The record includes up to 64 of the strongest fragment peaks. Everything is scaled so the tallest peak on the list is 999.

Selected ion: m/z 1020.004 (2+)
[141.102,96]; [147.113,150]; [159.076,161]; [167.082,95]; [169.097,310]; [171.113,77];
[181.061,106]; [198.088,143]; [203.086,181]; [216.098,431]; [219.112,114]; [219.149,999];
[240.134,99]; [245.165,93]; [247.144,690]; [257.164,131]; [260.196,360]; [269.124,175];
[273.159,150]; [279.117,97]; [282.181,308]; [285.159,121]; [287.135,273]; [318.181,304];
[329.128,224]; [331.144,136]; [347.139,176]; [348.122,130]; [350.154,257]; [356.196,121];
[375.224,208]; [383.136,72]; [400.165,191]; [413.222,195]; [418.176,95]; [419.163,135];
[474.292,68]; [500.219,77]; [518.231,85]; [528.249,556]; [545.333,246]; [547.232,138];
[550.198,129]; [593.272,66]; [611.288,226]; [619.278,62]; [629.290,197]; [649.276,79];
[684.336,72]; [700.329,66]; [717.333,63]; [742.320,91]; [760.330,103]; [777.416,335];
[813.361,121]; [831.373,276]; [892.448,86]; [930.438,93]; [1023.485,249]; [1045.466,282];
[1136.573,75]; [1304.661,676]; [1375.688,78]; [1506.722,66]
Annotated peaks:
m/z 147.113: y1
m/z 260.196: y2
m/z 375.224: y3
m/z 474.292: y4
m/z 545.333: y5
m/z 777.416: y7
m/z 892.448: y8
m/z 1023.485: y9
m/z 1136.573: y10
m/z 1304.661: y12
m/z 1375.688: y13
m/z 1506.722: y14
m/z 247.144: b2
m/z 318.181: b3
m/z 717.333: b7-H2O
m/z 219.149: a2
m/z 240.134: int APA
m/z 269.124: int ASQ-H2O
m/z 282.181: int PAI
m/z 287.135: int ASQ
m/z 329.128: int SQM-H2O
m/z 331.144: int QMA
m/z 347.139: int SQM
m/z 348.122: int MDT
m/z 413.222: int PAIM
m/z 418.176: int ASQM
m/z 528.249: int PAIMD
Putative peptide: FVASQMAPAIMDTMAVDLK, 99%
Elemental formula: C89H147N21O27S3
Matched intensity: 57%
Bonds covered: 14 of 18
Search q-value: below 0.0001
Source protein: DNA topoisomerase 1 (topA, A0A0B6A6X2)
Taxon: Priestia megaterium
Measured neutral mass: 2037.993 Da

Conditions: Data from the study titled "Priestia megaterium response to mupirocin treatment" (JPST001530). The sample under study is from Priestia megaterium NBRC 15308 = ATCC 14581. The sample: strain: NBRC 15308 (ATCC 14581). Digestion was done with trypsin. MS instrument: Q Exactive.